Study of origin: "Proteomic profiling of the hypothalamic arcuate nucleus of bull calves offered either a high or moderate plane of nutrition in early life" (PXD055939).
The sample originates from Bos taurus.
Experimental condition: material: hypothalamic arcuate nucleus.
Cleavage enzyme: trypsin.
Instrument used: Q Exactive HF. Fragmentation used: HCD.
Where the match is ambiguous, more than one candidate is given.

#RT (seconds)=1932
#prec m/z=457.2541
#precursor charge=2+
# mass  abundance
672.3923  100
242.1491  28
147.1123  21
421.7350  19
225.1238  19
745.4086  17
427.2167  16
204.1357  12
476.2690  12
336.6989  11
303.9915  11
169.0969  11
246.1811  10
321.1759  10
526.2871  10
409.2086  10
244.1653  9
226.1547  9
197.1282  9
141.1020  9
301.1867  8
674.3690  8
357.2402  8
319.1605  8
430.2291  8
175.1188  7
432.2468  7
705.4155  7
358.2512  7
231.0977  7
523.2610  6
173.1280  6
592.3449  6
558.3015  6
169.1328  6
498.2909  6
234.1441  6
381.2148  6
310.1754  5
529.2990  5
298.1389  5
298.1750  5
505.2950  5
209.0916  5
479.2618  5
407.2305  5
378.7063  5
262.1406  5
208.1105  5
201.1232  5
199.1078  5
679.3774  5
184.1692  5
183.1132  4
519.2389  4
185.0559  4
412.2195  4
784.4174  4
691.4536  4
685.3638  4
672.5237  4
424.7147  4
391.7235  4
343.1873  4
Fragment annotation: 147.1123 = y1 +K; 234.1441 = y2 +S; 321.1759 = y3 +S; 505.2950 = y5 +AI; 705.4155 = y7 +SI; 209.0916 = b2 +[Gln->pyro-Glu]-QP; 409.2086 = b4 +SI; 381.2148 = a4
Proposed peptide: [Gln->pyro-Glu]-QPSIAISSK
Probability: 0.90
Matched intensity: 12%; Backbone bonds with an ion: 5 of 8; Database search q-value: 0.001; Source protein: Neurofilament medium polypeptide (NEFM, O77788); Precursor neutral mass: 912.494 Da